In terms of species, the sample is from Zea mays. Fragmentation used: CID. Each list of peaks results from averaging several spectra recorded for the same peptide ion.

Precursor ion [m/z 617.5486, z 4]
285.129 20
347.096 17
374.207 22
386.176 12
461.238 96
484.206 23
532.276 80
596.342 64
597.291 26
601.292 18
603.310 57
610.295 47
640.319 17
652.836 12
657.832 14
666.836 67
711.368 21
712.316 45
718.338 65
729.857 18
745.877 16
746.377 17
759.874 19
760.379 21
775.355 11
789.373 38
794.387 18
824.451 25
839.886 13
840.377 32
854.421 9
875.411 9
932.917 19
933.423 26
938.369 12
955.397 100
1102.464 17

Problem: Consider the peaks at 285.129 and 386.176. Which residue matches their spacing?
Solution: The observed gap, 101.047, agrees with the residue mass of threonine (T), 101.048.

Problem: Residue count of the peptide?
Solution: Residue count: 22.

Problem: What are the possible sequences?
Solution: FHTLAFHHVELWC(+57.02)ADAASAAGR [0.99]

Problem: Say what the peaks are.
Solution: b2 at 285.129 | internal-C(+57.02)AD at 347.096 | y4 at 374.207 | b3 at 386.176 | y5 at 461.238 | y6 at 532.276 | b10-H2O²⁺ at 601.292 | y7 at 603.310 | b10²⁺ at 610.295 | b11-H2O²⁺ at 657.832 | b11²⁺ at 666.836 | y8 at 718.338 | b12²⁺ at 759.874 | b12²⁺ iso1 at 760.379 | y9 at 789.373 | b13²⁺ at 839.886 | b7 at 854.421 | b14²⁺ at 875.411 | b15²⁺ at 932.917 | b15²⁺ iso1 at 933.423

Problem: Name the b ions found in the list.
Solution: b2, b3, b7, b10, b11, b12, b13, b14 and b15.

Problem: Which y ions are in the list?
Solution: y4, y5, y6, y7, y8 and y9.

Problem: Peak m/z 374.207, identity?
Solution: m/z 374.207 is due to y4, that is, the last 4 residues (AAGR), charge 1+.